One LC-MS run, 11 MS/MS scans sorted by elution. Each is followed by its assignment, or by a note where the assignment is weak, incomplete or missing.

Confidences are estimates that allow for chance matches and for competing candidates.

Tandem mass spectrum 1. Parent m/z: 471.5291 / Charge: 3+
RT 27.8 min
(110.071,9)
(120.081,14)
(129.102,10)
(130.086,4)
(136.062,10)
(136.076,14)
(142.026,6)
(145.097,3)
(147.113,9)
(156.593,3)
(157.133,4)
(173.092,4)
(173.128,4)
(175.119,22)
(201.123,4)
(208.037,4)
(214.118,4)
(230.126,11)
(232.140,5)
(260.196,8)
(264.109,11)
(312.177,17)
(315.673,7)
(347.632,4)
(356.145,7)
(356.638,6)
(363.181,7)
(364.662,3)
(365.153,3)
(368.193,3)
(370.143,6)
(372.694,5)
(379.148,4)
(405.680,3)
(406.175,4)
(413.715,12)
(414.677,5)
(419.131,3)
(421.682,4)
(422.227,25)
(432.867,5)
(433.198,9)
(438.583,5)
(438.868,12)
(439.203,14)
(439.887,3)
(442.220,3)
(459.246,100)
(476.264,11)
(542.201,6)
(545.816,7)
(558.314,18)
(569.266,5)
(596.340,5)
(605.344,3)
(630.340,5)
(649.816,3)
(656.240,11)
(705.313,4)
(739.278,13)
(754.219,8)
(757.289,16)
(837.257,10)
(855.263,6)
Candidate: S[Phospho]GHYDNTVFHR (prob. 99%)
Bond coverage: 5 of 10; Protein's organism: Pseudomonas aeruginosa
Ions assigned:
  110.071 H immonium
  120.081 F immonium
  136.076 Y immonium
  156.593 y2(2+)
  173.128 int(TV-28)
  175.119 y1
  201.123 int(TV)
  230.126 y3(2+)
  264.109 b3-98
  312.177 y2
  379.148 b7-98(2+)
  419.131 b7-18(2+)
  438.868 parent-98(3+)
  439.203 parent-98(3+) isotope
  442.220 y3-17
  459.246 y3
  542.201 b5-98
  558.314 y4
  656.240 b6-98
  754.219 b6
  757.289 b7-98
  837.257 b7-18
  855.263 b7

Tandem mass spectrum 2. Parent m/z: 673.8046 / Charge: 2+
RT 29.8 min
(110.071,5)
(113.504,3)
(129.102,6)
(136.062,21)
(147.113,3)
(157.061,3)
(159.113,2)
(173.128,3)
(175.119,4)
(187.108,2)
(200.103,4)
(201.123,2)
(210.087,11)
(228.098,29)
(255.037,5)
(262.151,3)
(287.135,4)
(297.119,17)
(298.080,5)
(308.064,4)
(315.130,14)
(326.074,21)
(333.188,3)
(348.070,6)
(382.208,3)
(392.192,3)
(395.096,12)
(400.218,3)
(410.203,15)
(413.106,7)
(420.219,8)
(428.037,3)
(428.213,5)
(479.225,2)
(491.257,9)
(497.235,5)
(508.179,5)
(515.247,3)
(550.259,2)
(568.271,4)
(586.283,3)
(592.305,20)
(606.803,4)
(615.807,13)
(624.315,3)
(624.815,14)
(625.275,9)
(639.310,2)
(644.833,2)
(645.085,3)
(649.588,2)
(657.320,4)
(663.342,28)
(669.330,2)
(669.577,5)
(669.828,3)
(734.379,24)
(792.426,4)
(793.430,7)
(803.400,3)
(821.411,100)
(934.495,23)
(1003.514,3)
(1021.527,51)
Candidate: SS[Phospho]ASISAATASASR (prob. 65%) / S[Phospho]SASISAATASASR (prob. 30%)
The peaks do not settle the modification site.
Protein's organism: Pseudomonas aeruginosa
Ions assigned (best match):
  157.061 b2-98
  173.128 int(SI-28)
  175.119 y1
  201.123 int(SI)
  228.098 b3-98
  255.037 b2
  262.151 y2
  298.080 a3
  308.064 b3-18
  315.130 b4-98
  326.074 b3
  333.188 y3
  395.096 b4-18
  413.106 b4
  420.219 y4
  428.213 b5-98
  491.257 y5
  508.179 b5-18
  515.247 b6-98
  586.283 b7-98
  592.305 y6
  624.815 parent-98(2+)
  657.320 b8-98
  663.342 y7
  734.379 y8
  803.400 y9-18
  821.411 y9
  934.495 y10
  1003.514 y11-18
  1021.527 y11

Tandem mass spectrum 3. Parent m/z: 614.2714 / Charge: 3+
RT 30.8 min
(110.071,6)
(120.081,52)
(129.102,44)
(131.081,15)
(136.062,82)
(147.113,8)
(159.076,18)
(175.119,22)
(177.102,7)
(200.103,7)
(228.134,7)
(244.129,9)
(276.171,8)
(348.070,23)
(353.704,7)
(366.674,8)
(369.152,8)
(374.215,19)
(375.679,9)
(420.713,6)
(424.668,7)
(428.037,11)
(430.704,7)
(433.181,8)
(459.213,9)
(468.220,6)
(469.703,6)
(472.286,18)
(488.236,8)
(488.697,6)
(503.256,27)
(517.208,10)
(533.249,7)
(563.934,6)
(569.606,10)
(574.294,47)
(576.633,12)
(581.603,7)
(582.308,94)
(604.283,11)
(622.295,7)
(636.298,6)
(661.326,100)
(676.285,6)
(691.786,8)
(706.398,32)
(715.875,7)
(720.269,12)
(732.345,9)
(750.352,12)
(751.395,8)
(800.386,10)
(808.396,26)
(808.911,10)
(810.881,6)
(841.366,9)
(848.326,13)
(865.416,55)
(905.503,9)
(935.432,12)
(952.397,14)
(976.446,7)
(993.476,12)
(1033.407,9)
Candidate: SSVHS[Phospho]AAQQGFSAEAQR (prob. 45%) / S[Phospho]SVHSAAQQGFSAEAQR (prob. 30%) / SS[Phospho]VHSAAQQGFSAEAQR (prob. 25%)
The peaks do not settle the modification site.
Protein's organism: Pseudomonas aeruginosa
Ions assigned (best match):
  110.071 H immonium
  120.081 F immonium
  131.081 int(SA-28)
  159.076 int(SA)
  175.119 y1
  200.103 int(AQ)
  374.215 y3
  375.679 b8-98(2+)
  424.668 b8(2+)
  468.220 b10-98(2+)
  488.236 y9-18(2+)
  488.697 b9(2+)
  503.256 y4
  517.208 b10(2+)
  574.294 y5
  622.295 b7-98
  661.326 y6
  720.269 b7
  750.352 b8-98
  808.396 y7
  848.326 b8
  865.416 y8
  935.432 b10-98
  976.446 y9-17
  993.476 y9
  1033.407 b10

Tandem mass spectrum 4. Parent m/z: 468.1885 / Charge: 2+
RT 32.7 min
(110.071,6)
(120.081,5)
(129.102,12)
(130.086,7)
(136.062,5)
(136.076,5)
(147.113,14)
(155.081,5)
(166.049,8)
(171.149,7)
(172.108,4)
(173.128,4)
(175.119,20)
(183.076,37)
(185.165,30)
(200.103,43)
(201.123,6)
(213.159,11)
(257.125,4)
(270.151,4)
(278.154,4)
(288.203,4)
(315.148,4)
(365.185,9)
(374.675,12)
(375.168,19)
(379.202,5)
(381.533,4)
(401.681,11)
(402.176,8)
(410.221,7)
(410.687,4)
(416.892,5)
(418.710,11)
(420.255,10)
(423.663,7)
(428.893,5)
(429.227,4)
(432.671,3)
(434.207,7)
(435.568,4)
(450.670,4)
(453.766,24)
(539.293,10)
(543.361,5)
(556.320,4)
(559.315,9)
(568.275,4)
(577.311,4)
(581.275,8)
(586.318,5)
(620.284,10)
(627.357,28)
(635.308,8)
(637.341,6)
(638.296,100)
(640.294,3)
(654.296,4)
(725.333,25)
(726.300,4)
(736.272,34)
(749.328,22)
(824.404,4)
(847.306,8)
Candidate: AQGFS[Phospho]SMK (prob. 95%)
Bond coverage: 6 of 7; Protein's organism: Pseudomonas aeruginosa
Ions assigned:
  120.081 F immonium
  129.102 y1-18
  130.086 y1-17
  147.113 y1
  172.108 a2
  183.076 b2-17
  200.103 b2
  257.125 b3
  278.154 y2
  365.185 y3
  423.663 y7-18(2+)
  432.671 y7(2+)
  434.207 y4-98
  581.275 y5-98
  638.296 y6-98
  736.272 y6
  847.306 y7-17

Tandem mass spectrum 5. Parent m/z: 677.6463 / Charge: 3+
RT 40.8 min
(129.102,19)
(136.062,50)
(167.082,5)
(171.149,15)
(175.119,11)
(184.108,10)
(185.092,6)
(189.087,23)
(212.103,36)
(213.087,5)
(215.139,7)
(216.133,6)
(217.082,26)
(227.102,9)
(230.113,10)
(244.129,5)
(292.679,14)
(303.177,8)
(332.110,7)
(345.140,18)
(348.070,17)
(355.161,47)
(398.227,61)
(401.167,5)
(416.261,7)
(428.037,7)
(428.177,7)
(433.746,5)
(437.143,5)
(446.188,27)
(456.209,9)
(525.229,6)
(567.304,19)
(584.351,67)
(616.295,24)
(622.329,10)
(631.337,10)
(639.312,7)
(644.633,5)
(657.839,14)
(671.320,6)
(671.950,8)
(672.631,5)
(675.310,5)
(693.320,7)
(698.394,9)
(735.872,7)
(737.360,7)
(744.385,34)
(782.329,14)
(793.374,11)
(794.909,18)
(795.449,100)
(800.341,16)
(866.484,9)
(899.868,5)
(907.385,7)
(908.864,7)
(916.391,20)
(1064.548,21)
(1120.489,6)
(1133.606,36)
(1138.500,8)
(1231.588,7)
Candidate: SEQTPEQPS[Phospho]TAPNPALQR (prob. 60%) / SEQTPEQPST[Phospho]APNPALQR (prob. 40%)
The peaks do not settle the modification site.
Protein's organism: Pseudomonas aeruginosa
Ions assigned (best match):
  175.119 y1
  184.108 int(PN-28)
  189.087 a2
  212.103 int(PN)
  217.082 b2
  227.102 int(PE)
  230.113 int(QT)
  292.679 y5(2+)
  303.177 y2
  345.140 b3
  355.161 int(PEQ)
  398.227 y7(2+)
  416.261 y3
  428.177 b4-18
  433.746 y8(2+)
  437.143 int(PS[Phospho]TA)
  446.188 b4
  456.209 int(EQTP)
  525.229 b5-18
  567.304 y11-98(2+)
  584.351 y5
  616.295 y11(2+)
  631.337 y12-98(2+)
  671.320 y12-18(2+)
  698.394 y6
  744.385 y14-98(2+)
  782.329 b7-18
  793.374 y14(2+)
  794.909 y15-98(2+)
  795.449 y7
  800.341 b7
  866.484 y8
  1133.606 y11-98
  1138.500 b11-98
  1231.588 y11

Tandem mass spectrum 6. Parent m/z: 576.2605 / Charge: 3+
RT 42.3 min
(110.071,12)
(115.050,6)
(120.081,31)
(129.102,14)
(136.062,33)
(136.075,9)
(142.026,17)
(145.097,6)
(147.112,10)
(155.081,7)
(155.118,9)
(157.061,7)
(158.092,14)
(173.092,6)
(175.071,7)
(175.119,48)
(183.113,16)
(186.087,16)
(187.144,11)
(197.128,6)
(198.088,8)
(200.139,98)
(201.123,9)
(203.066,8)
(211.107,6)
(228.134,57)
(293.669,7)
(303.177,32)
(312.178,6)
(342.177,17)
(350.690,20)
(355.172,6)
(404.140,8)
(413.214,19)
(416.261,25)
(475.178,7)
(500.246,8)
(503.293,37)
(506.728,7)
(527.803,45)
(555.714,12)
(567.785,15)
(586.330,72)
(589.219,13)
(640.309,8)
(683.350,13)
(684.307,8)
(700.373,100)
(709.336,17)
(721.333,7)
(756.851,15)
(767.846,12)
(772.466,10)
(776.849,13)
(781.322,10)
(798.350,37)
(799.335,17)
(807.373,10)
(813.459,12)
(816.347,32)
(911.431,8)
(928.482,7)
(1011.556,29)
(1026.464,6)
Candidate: NLNASSNDLNT[Phospho]SLQR (prob. 95%)
Bond coverage: 12 of 14; Protein's organism: Pseudomonas aeruginosa
Ions assigned:
  157.061 int(SS-18)
  158.092 y1-17
  175.071 int(SS)
  175.119 y1
  183.113 int(SL-18)
  186.087 int(NA)
  200.139 a2
  201.123 int(SL)
  211.107 b2-17
  228.134 b2
  293.669 y5-98(2+)
  303.177 y2
  342.177 b3
  350.690 y6-98(2+)
  404.140 int(SSND)
  413.214 b4
  416.261 y3
  500.246 b5
  503.293 y4
  586.330 y5-98
  684.307 y5
  700.373 y6-98
  781.322 y6-17
  798.350 y6
  813.459 y7-98
  816.347 b8
  911.431 y7
  928.482 y8-98
  1026.464 y8

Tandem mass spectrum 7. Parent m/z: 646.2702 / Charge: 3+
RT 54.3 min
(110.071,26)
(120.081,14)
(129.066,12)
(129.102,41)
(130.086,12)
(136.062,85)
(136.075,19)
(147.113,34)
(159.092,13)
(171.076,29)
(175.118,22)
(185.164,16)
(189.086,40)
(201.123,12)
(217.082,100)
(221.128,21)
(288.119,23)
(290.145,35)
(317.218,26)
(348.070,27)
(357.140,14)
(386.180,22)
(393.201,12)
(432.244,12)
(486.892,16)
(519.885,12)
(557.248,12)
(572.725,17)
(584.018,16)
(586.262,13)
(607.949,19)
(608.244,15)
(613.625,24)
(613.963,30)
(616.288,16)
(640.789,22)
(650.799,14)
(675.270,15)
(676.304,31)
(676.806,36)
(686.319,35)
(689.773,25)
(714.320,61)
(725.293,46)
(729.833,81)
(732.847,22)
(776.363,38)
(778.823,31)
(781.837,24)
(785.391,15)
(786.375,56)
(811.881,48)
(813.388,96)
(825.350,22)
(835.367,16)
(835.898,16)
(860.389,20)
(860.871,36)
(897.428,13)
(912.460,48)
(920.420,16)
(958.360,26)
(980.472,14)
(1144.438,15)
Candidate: TDASLAYAWGKNSS[Phospho]DDR (prob. 50%) / TDASLAYAWGKNS[Phospho]SDDR (prob. 45%)
The peaks do not settle the modification site.
Protein's organism: Pseudomonas aeruginosa
Ions assigned (best match):
  136.075 Y immonium
  159.092 W immonium
  175.118 y1
  189.086 a2
  217.082 b2
  288.119 b3
  290.145 y2
  357.140 b4-18
  572.725 y9(2+)
  608.244 y10(2+)
  640.789 y11-98(2+)
  675.270 y6-98
  676.304 y12-98(2+)
  676.806 y12-98(2+) isotope
  689.773 y11(2+)
  725.293 y12(2+)
  732.847 y13-98(2+)
  776.363 y14-98(2+)
  781.837 y13(2+)
  811.881 y15-98(2+)
  825.350 y14(2+)
  860.389 y8-98
  860.871 y15(2+)
  958.360 y8
  1144.438 y9

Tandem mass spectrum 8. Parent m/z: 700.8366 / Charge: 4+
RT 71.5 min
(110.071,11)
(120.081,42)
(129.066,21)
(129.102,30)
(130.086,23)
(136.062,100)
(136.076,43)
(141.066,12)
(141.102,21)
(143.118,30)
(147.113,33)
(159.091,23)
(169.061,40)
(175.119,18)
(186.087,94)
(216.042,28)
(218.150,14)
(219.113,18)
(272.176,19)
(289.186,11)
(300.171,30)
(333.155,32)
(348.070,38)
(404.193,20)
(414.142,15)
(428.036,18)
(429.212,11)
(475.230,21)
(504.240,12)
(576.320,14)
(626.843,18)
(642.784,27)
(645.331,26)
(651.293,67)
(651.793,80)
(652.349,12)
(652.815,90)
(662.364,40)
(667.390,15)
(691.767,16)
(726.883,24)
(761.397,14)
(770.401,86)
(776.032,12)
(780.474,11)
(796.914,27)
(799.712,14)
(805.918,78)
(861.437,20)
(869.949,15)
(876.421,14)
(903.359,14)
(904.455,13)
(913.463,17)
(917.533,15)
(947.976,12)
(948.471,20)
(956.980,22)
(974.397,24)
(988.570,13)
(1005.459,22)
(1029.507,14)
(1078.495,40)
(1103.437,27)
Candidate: GQFAAGIYSS[Phospho]QASEATYAHLHQLAAK (prob. 45%) / GQFAAGIYS[Phospho]SQASEATYAHLHQLAAK (prob. 40%) / GQFAAGIY[Phospho]SSQASEATYAHLHQLAAK (prob. 15%)
The peaks do not settle the modification site.
Protein's organism: Pseudomonas aeruginosa
Ions assigned (best match):
  110.071 H immonium
  120.081 F immonium
  129.066 int(AG)
  129.102 y1-18
  130.086 y1-17
  136.076 Y immonium
  147.113 y1
  169.061 b2-17
  186.087 b2
  218.150 y2
  219.113 int(FA)
  289.186 y3
  333.155 b3
  404.193 b4
  475.230 b5
  576.320 y10(2+)
  626.843 y11(2+)
  645.331 b7
  662.364 y12(2+)
  667.390 y6
  726.883 y13(2+)
  761.397 y14-18(2+)
  770.401 y14(2+)
  776.032 y21(3+)
  780.474 y7
  796.914 y15-18(2+)
  799.712 y22(3+)
  805.918 y15(2+)
  861.437 y16-17(2+)
  869.949 y16(2+)
  904.455 y17-98(2+)
  917.533 y8
  947.976 y18-98(2+)
  948.471 y18-98(2+) isotope
  988.570 y9
  1029.507 y19-98(2+)
  1078.495 y19(2+)

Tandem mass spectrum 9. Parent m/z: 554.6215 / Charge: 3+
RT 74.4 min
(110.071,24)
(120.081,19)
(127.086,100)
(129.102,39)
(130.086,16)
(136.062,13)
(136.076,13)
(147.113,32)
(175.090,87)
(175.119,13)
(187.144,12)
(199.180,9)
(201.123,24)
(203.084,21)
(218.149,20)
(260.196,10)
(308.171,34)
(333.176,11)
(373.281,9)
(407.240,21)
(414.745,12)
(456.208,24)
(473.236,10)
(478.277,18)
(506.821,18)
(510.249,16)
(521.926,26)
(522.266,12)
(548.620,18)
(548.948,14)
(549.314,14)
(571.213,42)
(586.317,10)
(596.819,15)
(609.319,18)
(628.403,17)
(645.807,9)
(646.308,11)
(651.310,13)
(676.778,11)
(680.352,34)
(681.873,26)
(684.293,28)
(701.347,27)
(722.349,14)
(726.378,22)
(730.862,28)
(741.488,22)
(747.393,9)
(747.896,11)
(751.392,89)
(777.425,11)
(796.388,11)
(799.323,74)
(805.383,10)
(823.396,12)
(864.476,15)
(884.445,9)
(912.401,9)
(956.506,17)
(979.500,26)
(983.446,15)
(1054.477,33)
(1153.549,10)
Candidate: KYSGTGGATLS[Phospho]SVLLK (prob. 65%) / KYSGTGGATLSS[Phospho]VLLK (prob. 25%)
The peaks do not settle the modification site.
Protein's organism: Pseudomonas aeruginosa
Ions assigned (best match):
  129.102 y1-18
  130.086 y1-17
  136.076 Y immonium
  147.113 y1
  187.144 y3(2+)
  260.196 y2
  373.281 y3
  548.620 parent-18(3+)
  548.948 parent-17(3+)
  628.403 y6-98
  651.310 b7
  722.349 b8
  726.378 y6
  741.488 y7-98
  805.383 b9-18
  823.396 b9

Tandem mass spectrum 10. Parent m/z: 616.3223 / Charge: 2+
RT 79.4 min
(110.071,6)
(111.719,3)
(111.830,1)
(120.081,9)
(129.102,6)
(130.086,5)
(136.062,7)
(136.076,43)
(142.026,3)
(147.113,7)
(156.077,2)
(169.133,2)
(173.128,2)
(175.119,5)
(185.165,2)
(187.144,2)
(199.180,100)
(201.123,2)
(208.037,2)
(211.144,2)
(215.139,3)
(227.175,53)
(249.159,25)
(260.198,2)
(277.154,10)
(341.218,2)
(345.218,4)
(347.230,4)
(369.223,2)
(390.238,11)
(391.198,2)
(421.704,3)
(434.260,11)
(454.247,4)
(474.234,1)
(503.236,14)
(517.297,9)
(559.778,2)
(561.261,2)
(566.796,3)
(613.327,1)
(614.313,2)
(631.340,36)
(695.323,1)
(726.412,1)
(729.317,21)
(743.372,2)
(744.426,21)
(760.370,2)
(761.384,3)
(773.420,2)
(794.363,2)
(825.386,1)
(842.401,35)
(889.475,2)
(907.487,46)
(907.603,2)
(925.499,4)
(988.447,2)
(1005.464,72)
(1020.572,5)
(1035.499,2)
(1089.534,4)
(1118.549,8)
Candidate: LLYLNT[Phospho]SSIK (prob. 95%)
Bond coverage: 8 of 9; Protein's organism: Pseudomonas aeruginosa
Ions assigned:
  129.102 y1-18
  130.086 y1-17
  136.076 Y immonium
  147.113 y1
  173.128 int(SI-28)
  199.180 a2
  201.123 int(SI)
  227.175 b2
  249.159 int(LY-28)
  260.198 y2
  277.154 int(LY)
  347.230 y3
  390.238 b3
  391.198 int(YLN)
  421.704 y7(2+)
  434.260 y4
  454.247 y8-98(2+)
  503.236 y8(2+)
  517.297 y5-98
  559.778 y9(2+)
  631.340 y6-98
  729.317 y6
  744.426 y7-98
  842.401 y7
  907.487 y8-98
  988.447 y8-17
  1005.464 y8
  1020.572 y9-98
  1118.549 y9

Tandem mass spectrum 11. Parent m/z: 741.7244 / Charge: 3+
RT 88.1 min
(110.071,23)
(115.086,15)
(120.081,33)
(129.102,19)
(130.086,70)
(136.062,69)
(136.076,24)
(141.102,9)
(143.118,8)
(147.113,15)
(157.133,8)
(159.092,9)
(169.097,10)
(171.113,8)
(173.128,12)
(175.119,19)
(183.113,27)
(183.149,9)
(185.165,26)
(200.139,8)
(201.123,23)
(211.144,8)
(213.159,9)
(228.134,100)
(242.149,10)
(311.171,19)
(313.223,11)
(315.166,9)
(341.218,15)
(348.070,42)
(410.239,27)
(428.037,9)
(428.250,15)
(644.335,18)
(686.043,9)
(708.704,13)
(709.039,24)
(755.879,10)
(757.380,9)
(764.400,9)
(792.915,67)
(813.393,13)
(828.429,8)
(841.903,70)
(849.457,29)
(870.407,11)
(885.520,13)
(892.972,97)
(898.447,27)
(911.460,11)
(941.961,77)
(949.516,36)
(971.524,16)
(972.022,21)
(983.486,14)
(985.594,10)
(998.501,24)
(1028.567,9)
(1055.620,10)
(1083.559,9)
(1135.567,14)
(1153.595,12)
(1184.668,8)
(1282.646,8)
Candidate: GAVISLGDDIEGILKAS[Phospho]EISR (prob. 60%) / GAVISLGDDIEGILKASEIS[Phospho]R (prob. 25%)
The peaks do not settle the modification site.
Protein's organism: Pseudomonas aeruginosa
Ions assigned (best match):
  143.118 int(AV-28)
  171.113 int(AV)
  173.128 int(IS-28)
  175.119 y1
  183.113 int(IS-18)
  185.165 int(VI-28)
  200.139 a3
  201.123 int(IS)
  213.159 int(VI)
  228.134 b3
  313.223 a4
  341.218 b4
  410.239 b5-18
  428.250 b5
  644.335 y6-98
  755.879 y13(2+)
  764.400 y14-98(2+)
  792.915 y15-98(2+)
  813.393 y14(2+)
  841.903 y15(2+)
  849.457 y16-98(2+)
  870.407 y7
  885.520 y8-98
  892.972 y17-98(2+)
  898.447 y16(2+)
  941.961 y17(2+)
  949.516 y18-98(2+)
  983.486 y8
  998.501 y18(2+)
  1055.620 y10-98
  1083.559 y20(2+)
  1153.595 y10
  1184.668 y11-98
  1282.646 y11

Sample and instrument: The sample material stems from Pseudomonas aeruginosa PAO1. Experimental condition: strain: PAO1; genotype: overexpression of pfkA-pfkB-pfpC (KKP) from pHERD20T; treatment: L-arabinose induction; medium: LB with ampicillin. The proteins were cleaved with trypsin. Instrument: Q Exactive HF; fragmentation: HCD.